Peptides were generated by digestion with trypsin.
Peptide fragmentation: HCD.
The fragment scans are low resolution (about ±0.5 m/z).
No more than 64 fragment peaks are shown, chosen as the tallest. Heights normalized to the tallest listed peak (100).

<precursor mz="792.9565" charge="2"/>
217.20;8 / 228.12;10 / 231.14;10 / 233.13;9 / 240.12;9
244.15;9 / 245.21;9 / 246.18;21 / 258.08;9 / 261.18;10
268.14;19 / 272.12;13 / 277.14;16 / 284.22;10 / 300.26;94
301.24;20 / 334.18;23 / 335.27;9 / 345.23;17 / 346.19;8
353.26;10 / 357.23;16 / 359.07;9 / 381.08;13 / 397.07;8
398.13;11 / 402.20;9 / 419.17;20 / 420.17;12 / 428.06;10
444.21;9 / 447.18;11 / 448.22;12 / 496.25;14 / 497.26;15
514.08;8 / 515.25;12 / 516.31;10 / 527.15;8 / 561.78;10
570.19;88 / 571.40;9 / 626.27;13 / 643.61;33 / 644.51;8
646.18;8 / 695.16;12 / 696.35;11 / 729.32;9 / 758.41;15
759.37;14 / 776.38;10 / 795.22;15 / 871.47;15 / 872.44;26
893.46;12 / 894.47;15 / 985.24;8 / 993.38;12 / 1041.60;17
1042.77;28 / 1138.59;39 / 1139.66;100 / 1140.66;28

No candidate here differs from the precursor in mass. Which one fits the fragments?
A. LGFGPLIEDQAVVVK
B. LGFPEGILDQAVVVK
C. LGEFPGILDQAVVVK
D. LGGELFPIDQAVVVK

C. b and y ions matched to peaks: 6 for A, 8 for B, 12 for C and 9 for D.

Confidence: 99%
Peak labels: 228.12 y2-H2O, 246.18 y2, 272.12 a3, 300.26 b3, 345.23 y3, 419.17 a4, 444.21 y4, 447.18 b4, 515.25 y5, 570.19 y11 2+, 643.61 y12 2+, 758.41 y7, 871.47 y8, 1041.60 y10, 1138.59 y11